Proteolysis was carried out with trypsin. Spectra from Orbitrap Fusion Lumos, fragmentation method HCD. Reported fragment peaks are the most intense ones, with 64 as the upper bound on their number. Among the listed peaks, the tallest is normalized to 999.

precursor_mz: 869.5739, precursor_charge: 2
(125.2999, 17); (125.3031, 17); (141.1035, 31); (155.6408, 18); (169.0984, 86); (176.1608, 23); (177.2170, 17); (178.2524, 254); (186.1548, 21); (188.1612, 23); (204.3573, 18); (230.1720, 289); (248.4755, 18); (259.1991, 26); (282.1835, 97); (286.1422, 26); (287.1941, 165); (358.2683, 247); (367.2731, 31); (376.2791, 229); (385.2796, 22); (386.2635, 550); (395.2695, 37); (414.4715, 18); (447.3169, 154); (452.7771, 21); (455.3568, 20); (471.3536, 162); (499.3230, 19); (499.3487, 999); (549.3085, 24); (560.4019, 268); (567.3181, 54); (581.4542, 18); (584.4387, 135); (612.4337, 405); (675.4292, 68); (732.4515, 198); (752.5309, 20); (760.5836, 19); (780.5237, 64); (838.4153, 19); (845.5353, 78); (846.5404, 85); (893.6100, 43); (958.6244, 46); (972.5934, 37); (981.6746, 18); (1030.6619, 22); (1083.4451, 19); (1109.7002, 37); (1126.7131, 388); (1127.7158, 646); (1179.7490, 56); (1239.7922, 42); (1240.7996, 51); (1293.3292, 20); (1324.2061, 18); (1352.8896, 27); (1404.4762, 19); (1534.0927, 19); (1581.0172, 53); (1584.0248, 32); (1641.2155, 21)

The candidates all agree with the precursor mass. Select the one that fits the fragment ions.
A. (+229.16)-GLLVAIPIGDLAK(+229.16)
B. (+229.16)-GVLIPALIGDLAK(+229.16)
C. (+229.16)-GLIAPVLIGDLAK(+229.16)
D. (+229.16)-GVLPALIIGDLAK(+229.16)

(+229.16)-GVLIPALIGDLAK(+229.16), candidate B. Matched b and y ion counts: 10 for A, 16 for B, 10 for C and 14 for D.

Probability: 99%
Labelled peaks: {"y(1)": 376.2791, "y(2)": 447.3169, "y(3)": 560.4019, "y(4)": 675.4292, "y(5)": 732.4515, "y(6)": 845.5353, "y(7)": 958.6244, "y(9)": 1126.7131, "y(10)": 1239.7922, "y(11)": 1352.8896, "b(1)": 287.1941, "b(2)": 386.2635, "b(3)": 499.3487, "b(4)": 612.4337, "b(6)": 780.5237, "b(7)": 893.6100, "a(1)": 259.1991, "a(2)": 358.2683, "a(3)": 471.3536, "a(4)": 584.4387, "a(6)": 752.5309, "internal PA-CO": 141.1035, "internal PA": 169.0984, "internal IPA": 282.1835, "internal IGD": 286.1422, "internal LIPA": 395.2695, "internal PALIGD": 567.3181, "intact tag": 230.1720, "y(6) iso1": 846.5404, "y(10) iso1": 1240.7996}